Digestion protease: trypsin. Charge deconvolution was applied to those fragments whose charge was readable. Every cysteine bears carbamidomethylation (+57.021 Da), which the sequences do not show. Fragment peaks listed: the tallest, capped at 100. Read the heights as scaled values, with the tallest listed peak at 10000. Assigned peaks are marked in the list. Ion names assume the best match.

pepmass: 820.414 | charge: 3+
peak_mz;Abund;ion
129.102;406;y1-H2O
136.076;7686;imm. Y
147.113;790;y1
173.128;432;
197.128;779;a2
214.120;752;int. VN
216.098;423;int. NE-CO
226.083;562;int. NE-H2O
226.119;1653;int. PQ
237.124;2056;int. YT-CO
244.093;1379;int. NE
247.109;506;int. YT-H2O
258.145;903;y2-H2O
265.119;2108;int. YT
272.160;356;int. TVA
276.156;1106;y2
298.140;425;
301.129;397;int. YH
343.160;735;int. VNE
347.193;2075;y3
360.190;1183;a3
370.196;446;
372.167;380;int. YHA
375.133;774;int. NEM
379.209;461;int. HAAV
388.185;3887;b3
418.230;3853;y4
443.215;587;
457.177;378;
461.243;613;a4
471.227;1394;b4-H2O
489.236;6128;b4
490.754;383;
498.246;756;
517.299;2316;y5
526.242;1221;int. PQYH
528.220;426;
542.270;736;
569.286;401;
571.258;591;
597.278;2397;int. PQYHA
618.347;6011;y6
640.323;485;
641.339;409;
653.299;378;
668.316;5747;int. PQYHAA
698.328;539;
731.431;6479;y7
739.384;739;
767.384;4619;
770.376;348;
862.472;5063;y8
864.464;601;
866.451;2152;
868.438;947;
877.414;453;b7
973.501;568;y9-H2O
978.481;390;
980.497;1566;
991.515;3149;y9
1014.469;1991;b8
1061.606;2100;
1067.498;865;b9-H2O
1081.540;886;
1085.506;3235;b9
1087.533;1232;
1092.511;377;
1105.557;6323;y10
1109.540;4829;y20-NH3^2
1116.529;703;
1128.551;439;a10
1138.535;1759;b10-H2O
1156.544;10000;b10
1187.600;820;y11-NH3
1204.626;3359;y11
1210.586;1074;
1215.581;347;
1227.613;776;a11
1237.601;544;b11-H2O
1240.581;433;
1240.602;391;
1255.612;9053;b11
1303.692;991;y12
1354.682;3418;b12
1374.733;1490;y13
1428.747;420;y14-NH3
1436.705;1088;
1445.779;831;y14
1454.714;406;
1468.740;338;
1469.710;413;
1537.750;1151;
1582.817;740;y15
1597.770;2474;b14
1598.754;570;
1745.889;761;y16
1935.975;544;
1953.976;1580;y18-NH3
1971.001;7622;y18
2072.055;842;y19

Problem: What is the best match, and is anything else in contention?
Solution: (pyro)-QLYTPQYHAAVVNEMLTVAAEK 99%

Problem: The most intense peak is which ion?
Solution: The peak at m/z 1156.544 comes from b10, that is, the first 10 residues (QLYTPQYHAA), charge 1+.